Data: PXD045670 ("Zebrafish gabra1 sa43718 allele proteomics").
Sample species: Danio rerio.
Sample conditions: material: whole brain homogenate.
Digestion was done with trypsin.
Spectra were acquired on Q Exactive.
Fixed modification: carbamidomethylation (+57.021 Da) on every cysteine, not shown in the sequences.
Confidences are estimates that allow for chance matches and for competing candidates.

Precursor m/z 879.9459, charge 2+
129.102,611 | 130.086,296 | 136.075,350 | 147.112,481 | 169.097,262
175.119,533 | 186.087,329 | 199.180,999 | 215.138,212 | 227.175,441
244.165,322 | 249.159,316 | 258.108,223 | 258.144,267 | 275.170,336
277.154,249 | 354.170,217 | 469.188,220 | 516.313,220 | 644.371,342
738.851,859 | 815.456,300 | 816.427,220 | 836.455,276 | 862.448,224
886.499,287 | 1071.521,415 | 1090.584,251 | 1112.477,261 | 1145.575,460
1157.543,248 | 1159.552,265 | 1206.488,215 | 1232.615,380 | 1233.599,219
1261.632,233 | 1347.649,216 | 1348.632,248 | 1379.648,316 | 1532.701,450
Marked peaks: 129.102 -> y1-H2O, 130.086 -> y1-NH3, 147.112 -> y1, 199.180 -> a2, 227.175 -> b2, 258.144 -> y2-NH3, 275.170 -> y2, 516.313 -> y4, 644.371 -> y5, 886.499 -> y7, 1071.521 -> y9-NH3, 1145.575 -> y10, 1232.615 -> y11, 1532.701 -> y14
Assignment: ILGENSGSDEIQQLQK - high, 99%
Formula: C73H123N21O29 | Error: -1.3 ppm | Share of listed intensity explained: 44% | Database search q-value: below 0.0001 | Source protein: Nipped-B-like protein B (nipblb, F1QBY1) | Position in protein: 1674-1689 | Organism: Danio rerio | Neutral mass: 1757.877 Da | Residues whose order the peaks leave open: G3-N5, G7-D9, E10-I11, Q13-L14